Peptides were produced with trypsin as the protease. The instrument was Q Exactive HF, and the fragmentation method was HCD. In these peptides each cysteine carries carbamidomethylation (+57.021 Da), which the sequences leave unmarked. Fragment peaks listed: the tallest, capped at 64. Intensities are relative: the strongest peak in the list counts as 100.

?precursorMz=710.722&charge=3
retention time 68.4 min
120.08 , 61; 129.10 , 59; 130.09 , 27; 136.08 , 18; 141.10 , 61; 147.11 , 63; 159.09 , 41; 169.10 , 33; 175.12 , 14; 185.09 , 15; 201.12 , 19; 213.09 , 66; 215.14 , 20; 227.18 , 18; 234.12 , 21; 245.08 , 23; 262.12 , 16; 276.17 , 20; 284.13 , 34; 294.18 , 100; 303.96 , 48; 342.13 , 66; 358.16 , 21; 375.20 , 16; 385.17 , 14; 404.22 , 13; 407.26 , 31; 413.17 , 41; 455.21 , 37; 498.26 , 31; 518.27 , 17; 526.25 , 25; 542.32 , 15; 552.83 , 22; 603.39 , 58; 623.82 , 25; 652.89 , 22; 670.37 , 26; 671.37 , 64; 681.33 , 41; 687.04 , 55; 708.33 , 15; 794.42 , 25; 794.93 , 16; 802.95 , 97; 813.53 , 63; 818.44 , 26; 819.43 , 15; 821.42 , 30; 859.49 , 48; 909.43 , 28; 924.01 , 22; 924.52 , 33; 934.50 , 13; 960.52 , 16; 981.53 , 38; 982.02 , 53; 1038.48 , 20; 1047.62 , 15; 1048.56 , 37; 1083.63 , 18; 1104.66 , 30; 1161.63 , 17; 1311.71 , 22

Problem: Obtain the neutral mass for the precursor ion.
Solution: 2129.144 Da; that is (m/z − 1.00728) times 3.

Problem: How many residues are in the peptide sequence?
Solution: Length: 19 residues.

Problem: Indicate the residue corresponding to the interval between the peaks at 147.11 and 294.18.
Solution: Spacing 147.07 -> phenylalanine (F), residue mass 147.07.

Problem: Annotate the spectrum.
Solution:
ion	m/z
y1 +K	147.11
y2 +F	294.18
y3 +I	407.26
y5 +PV	603.39
y7 +PI	813.53
y9 +PH	1047.62
y10 +G	1104.66
y10^2+	552.83
y12^2+ +SL	652.89
y14^2+ +WN	802.95
y15^2+ +L	859.49
y16^2+ +E	924.01
y17^2+ +D	981.53
y18^3+ +P	687.04
b2 +AP	169.10
b3 +D	284.13
b4 +E	413.17
b5 +L	526.25
y1-H2O	129.10
y1-NH3	130.09
y2-H2O	276.17
a2	141.10
a4	385.17
a5	498.26
internal-PD-CO	185.09
internal-SL	201.12
internal-PD	213.09
internal-DE	245.08
internal-PDE	342.13
internal-DEL	358.16
internal-PDEL	455.21
immonium F	120.08
immonium W	159.09
y16^2+ isotope	924.52

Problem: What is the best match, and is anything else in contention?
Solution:
1. APDELWNSLGPHPIPVIFK - 99%